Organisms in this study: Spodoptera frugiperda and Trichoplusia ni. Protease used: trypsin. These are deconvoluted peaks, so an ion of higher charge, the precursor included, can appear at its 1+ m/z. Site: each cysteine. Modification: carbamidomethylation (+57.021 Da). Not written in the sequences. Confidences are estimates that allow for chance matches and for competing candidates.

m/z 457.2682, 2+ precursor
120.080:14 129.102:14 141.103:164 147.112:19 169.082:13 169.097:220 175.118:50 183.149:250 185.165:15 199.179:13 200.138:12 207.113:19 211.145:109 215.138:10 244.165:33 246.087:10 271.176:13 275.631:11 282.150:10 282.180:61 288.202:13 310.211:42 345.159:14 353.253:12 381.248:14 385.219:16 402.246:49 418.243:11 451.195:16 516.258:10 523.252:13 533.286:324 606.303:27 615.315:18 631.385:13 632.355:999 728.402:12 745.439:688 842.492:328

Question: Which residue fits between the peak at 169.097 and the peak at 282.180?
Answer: The match is leucine or isoleucine (L/I): gap 113.083, residue mass 113.084.

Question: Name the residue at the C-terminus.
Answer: R (arginine).

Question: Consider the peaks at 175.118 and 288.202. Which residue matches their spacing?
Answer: They sit 113.084 apart, and that matches leucine or isoleucine (L/I) (residue mass 113.084).

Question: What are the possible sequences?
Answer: APIVMNIR
Confidence in the match: very strong, 99%

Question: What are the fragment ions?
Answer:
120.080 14 ?
129.102 14 ?
141.103 164 a2+
147.112 19 ?
169.082 13 ?
169.097 220 b2+
175.118 50 y1+
183.149 250 int(PI-CO)
185.165 15 ?
199.179 13 ?
200.138 12 ?
207.113 19 ?
211.145 109 int(PI)
215.138 10 ?
244.165 33 ?
246.087 10 ?
271.176 13 y2-NH3+
275.631 11 ?
282.150 10 ?
282.180 61 b3+
288.202 13 y2+
310.211 42 int(PIV)
345.159 14 int(VMN)
353.253 12 a4+
381.248 14 b4+
385.219 16 y3-NH3+
402.246 49 y3+
418.243 11 ?
451.195 16 ?
516.258 10 y4-NH3+
523.252 13 ?
533.286 324 y4+
606.303 27 ?
615.315 18 ?
631.385 13 ?
632.355 999 y5+
728.402 12 ?
745.439 688 y6+
842.492 328 y7+

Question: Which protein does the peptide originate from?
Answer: Protein Son isoform X1 (LOC118276117, A0A9R0DEL3, Spodoptera frugiperda), residues 485 to 492; number of other genes with the same peptide: 2.